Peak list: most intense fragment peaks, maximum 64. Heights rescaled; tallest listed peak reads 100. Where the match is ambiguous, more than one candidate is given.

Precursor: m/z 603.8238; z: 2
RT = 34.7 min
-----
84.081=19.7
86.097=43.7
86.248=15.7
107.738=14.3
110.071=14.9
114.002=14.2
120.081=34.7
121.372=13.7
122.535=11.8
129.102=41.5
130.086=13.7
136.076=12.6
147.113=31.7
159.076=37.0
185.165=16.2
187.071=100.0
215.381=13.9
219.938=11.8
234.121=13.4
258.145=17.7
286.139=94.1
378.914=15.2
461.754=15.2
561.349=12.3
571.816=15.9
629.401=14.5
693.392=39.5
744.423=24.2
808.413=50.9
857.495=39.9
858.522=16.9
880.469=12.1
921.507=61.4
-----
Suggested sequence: DAVLDSLAM[Oxidation]KK (99%)
Modified residues: oxidation on M9
Formula: C51H91N13O18S
Mass error: +0.4 ppm
Bonds covered: 5 of 10
Precursor neutral mass: 1205.633 Da
Matched peaks:
ion	m/z
immonium K-NH3	84.081
immonium L/I	86.097
y1-H2O	129.102
y1-NH3	130.086
y1	147.113
a2	159.076
b2	187.071
a3	258.145
b3	286.139
y6	693.392
y7-CH4SO	744.423
y7	808.413
y8	921.507

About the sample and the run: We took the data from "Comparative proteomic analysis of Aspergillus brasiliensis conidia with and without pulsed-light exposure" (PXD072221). The sample was prepared from Aspergillus brasiliensis CBS 101740. Conditions of this sample: strain: CBS 101740; material: conidia; treatment: pulsed light; dose: 1.24 J/cm2. Cleaved with trypsin. The spectra were recorded on Q Exactive HF.